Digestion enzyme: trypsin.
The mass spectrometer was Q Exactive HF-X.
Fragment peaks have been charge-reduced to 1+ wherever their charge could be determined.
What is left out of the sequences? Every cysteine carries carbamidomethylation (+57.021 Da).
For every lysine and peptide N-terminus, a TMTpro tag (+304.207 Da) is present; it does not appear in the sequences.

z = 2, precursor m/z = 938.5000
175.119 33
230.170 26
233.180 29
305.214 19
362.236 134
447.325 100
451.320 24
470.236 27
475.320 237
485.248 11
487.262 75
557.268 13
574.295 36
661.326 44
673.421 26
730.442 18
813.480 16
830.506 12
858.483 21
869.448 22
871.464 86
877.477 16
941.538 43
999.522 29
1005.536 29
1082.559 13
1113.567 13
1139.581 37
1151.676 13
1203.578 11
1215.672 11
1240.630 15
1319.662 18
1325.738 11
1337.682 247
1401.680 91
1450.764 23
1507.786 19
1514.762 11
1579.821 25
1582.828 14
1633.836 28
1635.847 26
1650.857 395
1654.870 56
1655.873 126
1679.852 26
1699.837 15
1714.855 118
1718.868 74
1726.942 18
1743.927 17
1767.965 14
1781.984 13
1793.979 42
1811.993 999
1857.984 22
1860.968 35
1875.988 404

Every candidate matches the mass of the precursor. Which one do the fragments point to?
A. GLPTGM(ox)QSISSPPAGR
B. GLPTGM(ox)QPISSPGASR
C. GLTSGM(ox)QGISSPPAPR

It is B, GLPTGM(ox)QPISSPGASR.

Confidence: 99%
Labelled peaks:
y1	175.119
y5	487.262
y6	574.295
y7	661.326
y9	871.464
y10	999.522
y12	1203.578
y14	1401.680
y15	1514.762
b1	362.236
b2	475.320
b4	673.421
b5	730.442
b6	877.477
b7	1005.536
b9	1215.672
y5-NH3	470.236
y6-NH3	557.268
y11-CH4SO	1082.559
y12-CH4SO	1139.581
y13-CH4SO	1240.630
y14-CH4SO	1337.682
y15-CH4SO	1450.764
b6-CH4SO	813.480
b7-CH4SO	941.538
b9-CH4SO	1151.676
b11-CH4SO	1325.738
a2	447.325
precursor	1875.988
tag ion	305.214